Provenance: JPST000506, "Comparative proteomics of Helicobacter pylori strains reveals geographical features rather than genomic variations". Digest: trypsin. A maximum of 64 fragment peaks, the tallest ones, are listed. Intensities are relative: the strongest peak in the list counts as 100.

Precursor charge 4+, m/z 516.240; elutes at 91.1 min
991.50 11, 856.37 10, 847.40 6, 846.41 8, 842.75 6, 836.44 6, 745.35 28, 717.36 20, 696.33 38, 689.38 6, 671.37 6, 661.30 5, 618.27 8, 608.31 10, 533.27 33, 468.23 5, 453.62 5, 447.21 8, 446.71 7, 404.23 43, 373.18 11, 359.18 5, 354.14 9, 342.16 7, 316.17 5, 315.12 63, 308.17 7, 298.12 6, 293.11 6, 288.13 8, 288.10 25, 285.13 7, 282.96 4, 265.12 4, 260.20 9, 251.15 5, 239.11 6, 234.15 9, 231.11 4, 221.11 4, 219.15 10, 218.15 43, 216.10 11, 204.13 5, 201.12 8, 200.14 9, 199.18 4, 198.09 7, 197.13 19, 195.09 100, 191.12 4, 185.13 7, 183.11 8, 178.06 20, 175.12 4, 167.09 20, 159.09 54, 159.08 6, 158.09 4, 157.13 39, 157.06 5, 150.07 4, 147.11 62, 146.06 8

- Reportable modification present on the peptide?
  Yes, carbamidomethylation on C11.

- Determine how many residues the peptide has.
  Its length is 16 residues.

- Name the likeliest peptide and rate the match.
  GHINWHFVSQC(cam)YEWAK - very strong, 99%

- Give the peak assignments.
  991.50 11 ?, 856.37 10 y6, 847.40 6 ?, 846.41 8 ?, 842.75 6 ?, 836.44 6 ?, 745.35 28 b6, 717.36 20 a6, 696.33 38 y5, 689.38 6 ?, 671.37 6 ?, 661.30 5 ?, 618.27 8 ?, 608.31 10 ?, 533.27 33 y4, 468.23 5 ?, 453.62 5 ?, 447.21 8 b7(2+) isotope, 446.71 7 b7(2+), 404.23 43 y3, 373.18 11 b6(2+), 359.18 5 ?, 354.14 9 ?, 342.16 7 ?, 316.17 5 ?, 315.12 63 ?, 308.17 7 b3, 298.12 6 ?, 293.11 6 internal YE, 288.13 8 ?, 288.10 25 ?, 285.13 7 internal HF, 282.96 4 ?, 265.12 4 internal YE-28, 260.20 9 ?, 251.15 5 internal HI, 239.11 6 ?, 234.15 9 ?, 231.11 4 ?, 221.11 4 ?, 219.15 10 ?, 218.15 43 y2, 216.10 11 internal SQ, 204.13 5 ?, 201.12 8 y2-17, 200.14 9 y2-18, 199.18 4 ?, 198.09 7 internal SQ-18, 197.13 19 ?, 195.09 100 b2, 191.12 4 ?, 185.13 7 ?, 183.11 8 ?, 178.06 20 ?, 175.12 4 ?, 167.09 20 a2, 159.09 54 imm(W), 159.08 6 ?, 158.09 4 ?, 157.13 39 ?, 157.06 5 ?, 150.07 4 ?, 147.11 62 y1, 146.06 8 ?

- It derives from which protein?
  Superoxide dismutase [Fe] (sodB, P43312, Helicobacter pylori), residues 179 to 194.